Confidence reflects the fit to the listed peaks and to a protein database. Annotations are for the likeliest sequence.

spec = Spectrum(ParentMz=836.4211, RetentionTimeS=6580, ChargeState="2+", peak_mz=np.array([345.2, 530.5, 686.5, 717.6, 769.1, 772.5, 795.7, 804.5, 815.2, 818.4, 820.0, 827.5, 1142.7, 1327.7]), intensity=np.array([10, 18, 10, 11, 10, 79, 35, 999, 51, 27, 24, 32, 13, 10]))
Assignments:
345.2	b1
827.5	precursor-18^2+
Top hit: [+229.1629]-DLM[+15.9949]NQLC[+57.0215]TYIR
Conf.: tentative
Measured neutral mass: 1670.828 Da

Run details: Biological source: Homo sapiens. Experimental condition: run type: fraction series; strain: Jurkat; material: cells; health: T-cell acute lymphoblastic leukemia cell line; time: 4 hours; tmt channels: vehicle (DMSO) x3, ALV1 1 µM, ALV2 1 µM; fraction: 22. Proteolysis was carried out with trypsin. Measured on Orbitrap Fusion Lumos (CID). Fragment tolerance: 0.5 m/z.